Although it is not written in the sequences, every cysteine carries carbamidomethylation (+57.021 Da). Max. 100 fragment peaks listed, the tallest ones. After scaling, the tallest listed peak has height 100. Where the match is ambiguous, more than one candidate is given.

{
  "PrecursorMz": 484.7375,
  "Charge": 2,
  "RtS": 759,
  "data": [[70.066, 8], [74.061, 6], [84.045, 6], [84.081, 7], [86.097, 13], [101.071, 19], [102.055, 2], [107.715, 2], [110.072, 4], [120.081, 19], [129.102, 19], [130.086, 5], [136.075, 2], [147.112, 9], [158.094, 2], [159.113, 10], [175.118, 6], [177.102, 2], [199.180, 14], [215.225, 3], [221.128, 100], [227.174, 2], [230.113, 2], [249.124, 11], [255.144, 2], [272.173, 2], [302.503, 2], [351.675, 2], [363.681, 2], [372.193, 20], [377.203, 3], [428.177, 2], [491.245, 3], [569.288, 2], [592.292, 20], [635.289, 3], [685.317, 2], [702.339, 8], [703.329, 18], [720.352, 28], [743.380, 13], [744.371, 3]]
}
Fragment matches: 147.112 (y1); 377.203 (y3); 491.245 (y4); 592.292 (y5); 720.352 (y6); 249.124 (b2); 129.102 (y1-H2O); 130.086 (y1-NH3); 702.339 (y6-H2O); 703.329 (y6-NH3); 351.675 (y6-H2O++); 74.061 (a1); 221.128 (a2); 230.113 (int(QT)); 84.045 (immonium E-H2O); 84.081 (immonium K-NH3); 101.071 (immonium Q); 102.055 (immonium E); 120.081 (immonium F)
Peptide call: TFQTNTEK
Estimated confidence: 99%
Modified residues: none
Formula: C41H65N11O16
Matched intensity: 70%
Cleavages seen: 5 of 7
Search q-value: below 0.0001
Protein match: N-acetyl-D-glucosamine kinase (100122843, A0A7M7LJR5)
Residues: 345-352

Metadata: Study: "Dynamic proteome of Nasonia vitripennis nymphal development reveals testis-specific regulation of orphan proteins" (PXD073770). The sample was taken from Nasonia vitripennis. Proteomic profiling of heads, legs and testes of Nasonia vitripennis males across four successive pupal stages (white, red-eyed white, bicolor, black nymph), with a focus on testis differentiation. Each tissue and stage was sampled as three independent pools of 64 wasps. Cleavage enzyme: trypsin. Instrument used: Q Exactive HF.